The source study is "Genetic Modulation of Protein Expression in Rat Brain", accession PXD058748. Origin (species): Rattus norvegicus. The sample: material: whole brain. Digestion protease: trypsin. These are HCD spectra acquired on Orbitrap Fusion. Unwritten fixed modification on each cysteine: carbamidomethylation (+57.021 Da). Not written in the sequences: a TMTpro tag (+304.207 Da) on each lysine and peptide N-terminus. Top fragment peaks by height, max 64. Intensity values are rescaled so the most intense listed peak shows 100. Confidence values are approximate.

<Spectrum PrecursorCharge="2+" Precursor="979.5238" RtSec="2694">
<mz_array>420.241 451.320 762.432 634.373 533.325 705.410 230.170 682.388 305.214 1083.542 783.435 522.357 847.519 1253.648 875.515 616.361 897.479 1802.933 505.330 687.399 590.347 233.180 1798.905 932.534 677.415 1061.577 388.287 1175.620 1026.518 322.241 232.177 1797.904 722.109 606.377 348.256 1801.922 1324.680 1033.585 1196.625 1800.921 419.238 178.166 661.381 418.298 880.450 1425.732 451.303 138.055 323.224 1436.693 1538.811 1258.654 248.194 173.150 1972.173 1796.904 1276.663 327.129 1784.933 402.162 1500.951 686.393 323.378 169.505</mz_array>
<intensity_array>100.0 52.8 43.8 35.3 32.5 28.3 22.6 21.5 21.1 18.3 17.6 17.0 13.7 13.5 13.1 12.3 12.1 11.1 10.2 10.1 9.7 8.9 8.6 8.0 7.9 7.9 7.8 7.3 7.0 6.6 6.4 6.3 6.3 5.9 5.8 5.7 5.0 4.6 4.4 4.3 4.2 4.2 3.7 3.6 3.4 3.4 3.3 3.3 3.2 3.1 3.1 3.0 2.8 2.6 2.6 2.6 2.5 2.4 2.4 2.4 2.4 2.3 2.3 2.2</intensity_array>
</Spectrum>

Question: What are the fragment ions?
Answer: {"451.320": "y1 +K", "522.357": "y2 +A", "682.388": "y3 +C", "783.435": "y4 +T", "897.479": "y5 +N", "1026.518": "y6 +E", "1083.542": "y7 +G", "1196.625": "y8 +L", "1253.648": "y9 +G", "1324.680": "y10 +A", "1425.732": "y11 +T", "1538.811": "y12 +L", "420.241": "b1 +D", "533.325": "b2 +L", "634.373": "b3 +T", "705.410": "b4 +A", "762.432": "b5 +G", "875.515": "b6 +L", "932.534": "b7 +G", "1061.577": "b8 +E", "1175.620": "b9 +N", "1276.663": "b10 +T", "1436.693": "b11 +C", "880.450": "y5-NH3", "616.361": "b3-H2O", "687.399": "b4-H2O", "1258.654": "b10-H2O", "505.330": "a2", "606.377": "a3", "677.415": "a4", "847.519": "a6", "1033.585": "a8", "402.162": "internal-GENT", "305.214": "cleaved tag"}

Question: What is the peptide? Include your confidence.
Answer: DLTAGLGENTCAK (0.90)

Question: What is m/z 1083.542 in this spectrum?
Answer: m/z 1083.542: y7, the last 7 residues (GENTCAK), charge 1+.

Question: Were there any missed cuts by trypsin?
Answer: Missed cleavages: none.

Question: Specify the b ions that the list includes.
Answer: b1, b2, b3, b4, b5, b6, b7, b8, b9, b10 and b11.